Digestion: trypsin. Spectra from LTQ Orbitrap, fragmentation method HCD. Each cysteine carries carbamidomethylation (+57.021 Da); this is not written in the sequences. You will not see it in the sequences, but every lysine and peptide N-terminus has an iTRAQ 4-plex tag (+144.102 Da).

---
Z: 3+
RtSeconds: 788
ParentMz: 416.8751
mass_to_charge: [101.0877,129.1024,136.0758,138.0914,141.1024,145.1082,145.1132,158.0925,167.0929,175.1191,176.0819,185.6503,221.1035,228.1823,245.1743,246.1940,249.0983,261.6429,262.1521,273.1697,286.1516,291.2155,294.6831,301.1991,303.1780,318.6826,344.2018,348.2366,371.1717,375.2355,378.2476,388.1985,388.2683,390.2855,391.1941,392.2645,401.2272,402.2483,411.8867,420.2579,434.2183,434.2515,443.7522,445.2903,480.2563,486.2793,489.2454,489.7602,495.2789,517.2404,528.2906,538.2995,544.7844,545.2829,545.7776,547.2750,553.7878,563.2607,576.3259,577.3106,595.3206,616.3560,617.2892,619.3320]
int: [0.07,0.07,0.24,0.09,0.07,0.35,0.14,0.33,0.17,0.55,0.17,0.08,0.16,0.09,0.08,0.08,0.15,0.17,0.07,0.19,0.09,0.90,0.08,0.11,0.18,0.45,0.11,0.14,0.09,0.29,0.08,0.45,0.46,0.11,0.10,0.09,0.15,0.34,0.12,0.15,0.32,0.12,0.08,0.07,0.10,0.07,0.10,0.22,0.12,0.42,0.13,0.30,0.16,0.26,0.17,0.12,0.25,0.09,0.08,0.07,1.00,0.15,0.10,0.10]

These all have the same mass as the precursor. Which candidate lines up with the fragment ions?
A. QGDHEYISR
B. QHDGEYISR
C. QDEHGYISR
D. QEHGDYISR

It's C: QDEHGYISR.

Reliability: 0.99
Fragment matches: y5 at 595.3206; y1 at 175.1191; b2 at 388.1985; b3 at 517.2404; intact tag at 145.1082; y1-NH3 at 158.0925; y4 at 538.2995; y3 at 375.2355; Y immonium at 136.0758; b1 at 273.1697; a3 at 489.2454; b2-NH3 at 371.1717; a1 at 245.1743; y2 at 262.1521; y5-H2O at 577.3106